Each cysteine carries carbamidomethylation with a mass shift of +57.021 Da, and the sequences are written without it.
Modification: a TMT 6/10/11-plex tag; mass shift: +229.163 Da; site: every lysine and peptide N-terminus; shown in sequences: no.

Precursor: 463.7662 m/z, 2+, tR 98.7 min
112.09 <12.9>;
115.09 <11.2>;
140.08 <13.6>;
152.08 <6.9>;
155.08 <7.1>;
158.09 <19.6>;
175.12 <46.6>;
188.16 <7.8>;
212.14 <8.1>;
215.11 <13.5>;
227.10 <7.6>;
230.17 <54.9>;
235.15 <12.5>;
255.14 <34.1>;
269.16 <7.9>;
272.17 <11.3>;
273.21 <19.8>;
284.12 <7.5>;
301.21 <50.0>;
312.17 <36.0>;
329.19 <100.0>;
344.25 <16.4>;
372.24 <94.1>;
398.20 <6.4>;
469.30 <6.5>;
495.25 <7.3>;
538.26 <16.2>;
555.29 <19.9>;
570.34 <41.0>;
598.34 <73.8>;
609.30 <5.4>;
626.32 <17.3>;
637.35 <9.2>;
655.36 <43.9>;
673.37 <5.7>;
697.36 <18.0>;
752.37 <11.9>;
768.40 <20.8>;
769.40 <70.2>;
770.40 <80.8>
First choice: AAPEGPR
Estimated confidence: almost certain, 99%
Modifications: only the fixed ones
Calculated monoisotopic mass: 925.5184 Da
Precursor mass error: -0.6 ppm
Share of listed intensity explained: 71%
Bond coverage: 6 of 6
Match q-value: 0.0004
Protein's organism: Chlamydomonas reinhardtii
Measured neutral mass: 925.518 Da
Peaks accounted for:
- 112.09: imm. R-NH3
- 155.08: int. GP
- 158.09: y1-NH3
- 175.12: y1
- 227.10: int. PE
- 230.17: intact tag
- 255.14: y2-NH3
- 272.17: y2
- 273.21: a1
- 284.12: int. PEG
- 301.21: b1
- 312.17: y3-NH3
- 329.19: y3
- 344.25: a2
- 372.24: b2
- 469.30: b3
- 538.26: y5-NH3
- 555.29: y5
- 570.34: a4
- 598.34: b4
- 609.30: y6-NH3
- 626.32: y6
- 637.35: b5-H2O
- 655.36: b5

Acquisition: This sample is of Chlamydomonas reinhardtii origin. The enzyme used for digestion was trypsin. How were the ions fragmented? By HCD.